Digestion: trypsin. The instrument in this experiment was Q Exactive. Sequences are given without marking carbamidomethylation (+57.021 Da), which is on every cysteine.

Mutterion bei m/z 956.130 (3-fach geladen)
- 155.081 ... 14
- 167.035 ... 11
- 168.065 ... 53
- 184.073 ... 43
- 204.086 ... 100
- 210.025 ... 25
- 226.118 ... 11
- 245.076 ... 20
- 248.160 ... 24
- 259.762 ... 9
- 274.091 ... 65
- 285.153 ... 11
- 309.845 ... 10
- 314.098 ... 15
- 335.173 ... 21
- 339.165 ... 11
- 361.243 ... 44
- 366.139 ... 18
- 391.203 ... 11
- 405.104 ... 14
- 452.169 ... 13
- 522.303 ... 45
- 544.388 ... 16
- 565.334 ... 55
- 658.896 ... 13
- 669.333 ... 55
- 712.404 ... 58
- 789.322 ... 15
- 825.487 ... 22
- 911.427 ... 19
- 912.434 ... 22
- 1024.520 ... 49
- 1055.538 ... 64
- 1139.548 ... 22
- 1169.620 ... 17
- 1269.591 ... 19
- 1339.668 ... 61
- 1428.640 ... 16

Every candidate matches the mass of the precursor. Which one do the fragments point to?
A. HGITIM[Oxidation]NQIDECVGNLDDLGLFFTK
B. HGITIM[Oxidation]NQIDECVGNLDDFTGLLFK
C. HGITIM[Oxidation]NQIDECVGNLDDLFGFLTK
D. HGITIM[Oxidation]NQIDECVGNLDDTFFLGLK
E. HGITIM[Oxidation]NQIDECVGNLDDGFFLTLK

Answer: C
For the b and y ions, the match counts are 12 for A, 10 for B, 14 for C, 10 for D and 11 for E.

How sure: very strong, 99%
Marked peaks:
internal DE 245.076
y(2) 248.160
internal GNL 285.153
b(6)++ 335.173
y(3) 361.243
b(4)-H2O 391.203
internal DEC 405.104
b(5) 522.303
y(5) 565.334
b(6) 669.333
y(6) 712.404
y(7) 825.487
b(8) 911.427
b(8) iso1 912.434
b(9) 1024.520
y(9) 1055.538
b(10) 1139.548
y(12) 1339.668
b(12) 1428.640